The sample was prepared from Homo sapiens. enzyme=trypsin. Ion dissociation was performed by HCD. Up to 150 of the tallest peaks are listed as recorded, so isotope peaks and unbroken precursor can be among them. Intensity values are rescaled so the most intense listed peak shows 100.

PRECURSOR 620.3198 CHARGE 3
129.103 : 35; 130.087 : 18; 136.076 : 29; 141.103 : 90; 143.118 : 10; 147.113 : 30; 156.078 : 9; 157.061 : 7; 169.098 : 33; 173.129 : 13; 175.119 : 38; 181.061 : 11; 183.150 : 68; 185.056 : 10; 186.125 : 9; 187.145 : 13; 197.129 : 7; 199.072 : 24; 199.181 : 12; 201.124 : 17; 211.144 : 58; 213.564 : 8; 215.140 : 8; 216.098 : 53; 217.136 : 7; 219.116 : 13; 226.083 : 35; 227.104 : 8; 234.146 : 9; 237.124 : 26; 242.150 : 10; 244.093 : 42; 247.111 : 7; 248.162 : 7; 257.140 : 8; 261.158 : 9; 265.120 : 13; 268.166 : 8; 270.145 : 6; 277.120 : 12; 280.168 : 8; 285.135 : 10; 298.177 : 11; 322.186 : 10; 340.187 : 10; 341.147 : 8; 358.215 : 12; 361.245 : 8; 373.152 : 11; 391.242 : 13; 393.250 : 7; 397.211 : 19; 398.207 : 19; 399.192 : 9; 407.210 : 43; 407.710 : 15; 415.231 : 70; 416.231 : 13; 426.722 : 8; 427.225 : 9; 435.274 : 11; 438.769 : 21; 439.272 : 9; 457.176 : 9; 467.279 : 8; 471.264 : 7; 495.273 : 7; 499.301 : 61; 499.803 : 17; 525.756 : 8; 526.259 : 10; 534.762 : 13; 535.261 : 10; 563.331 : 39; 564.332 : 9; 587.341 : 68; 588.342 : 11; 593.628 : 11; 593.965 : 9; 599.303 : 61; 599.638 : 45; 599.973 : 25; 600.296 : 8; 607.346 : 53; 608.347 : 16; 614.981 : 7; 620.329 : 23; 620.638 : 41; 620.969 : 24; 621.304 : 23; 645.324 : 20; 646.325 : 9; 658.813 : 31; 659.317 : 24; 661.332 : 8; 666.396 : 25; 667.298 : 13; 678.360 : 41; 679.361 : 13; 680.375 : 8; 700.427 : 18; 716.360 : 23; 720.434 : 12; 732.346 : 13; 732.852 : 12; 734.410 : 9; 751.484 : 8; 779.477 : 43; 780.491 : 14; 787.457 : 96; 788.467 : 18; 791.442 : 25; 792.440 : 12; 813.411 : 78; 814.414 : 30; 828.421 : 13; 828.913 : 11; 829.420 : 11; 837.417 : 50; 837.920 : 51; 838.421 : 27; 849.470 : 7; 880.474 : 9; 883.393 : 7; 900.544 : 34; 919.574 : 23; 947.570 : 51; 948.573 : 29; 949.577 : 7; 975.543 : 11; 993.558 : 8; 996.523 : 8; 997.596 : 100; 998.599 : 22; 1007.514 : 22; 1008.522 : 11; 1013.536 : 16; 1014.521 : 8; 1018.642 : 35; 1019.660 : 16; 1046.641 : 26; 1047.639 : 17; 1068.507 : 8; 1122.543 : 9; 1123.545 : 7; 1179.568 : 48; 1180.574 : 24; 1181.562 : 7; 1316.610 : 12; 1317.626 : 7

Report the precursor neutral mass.
Using (m/z − 1.00728) × 3, the mass is 1857.938 Da.

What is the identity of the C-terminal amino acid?
Arginine [R].

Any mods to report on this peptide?
Yes, the peptide carries carbamidomethylation on the N-terminus.

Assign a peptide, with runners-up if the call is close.
(+57.02)-KPLFHGDSEIDQLFR [0.85]

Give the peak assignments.
y1+	175.119
b1+	186.125
y2+	322.186
b7++	426.722
b7++ M+1	427.225
y3+	435.274
b9-H2O++	525.756
b9-H2O++ M+1	526.259
b9++	534.762
b9++ M+1	535.261
y4+	563.331
y4+ M+1	564.332
y11++	658.813
y11++ M+1	659.317
y5-NH3+	661.332
y5+	678.360
y5+ M+1	679.361
b5+	680.375
y12++	732.346
y12++ M+1	732.852
y6+	791.442
y6+ M+1	792.440
y14-H2O++	828.421
y14++	837.417
y14++ M+1	837.920
y14++ M+2	838.421
y8+	1007.514
y8+ M+1	1008.522
b9+	1068.507
y9+	1122.543
y9+ M+1	1123.545
y10+	1179.568
y10+ M+1	1180.574
y11+	1316.610

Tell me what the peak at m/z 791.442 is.
Identity of m/z 791.442: y6+ - the last 6 residues (IDQLFR), charge 1+.

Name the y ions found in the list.
y1, y2, y3, y4, y5, y6, y8, y9, y10, y11, y12 and y14.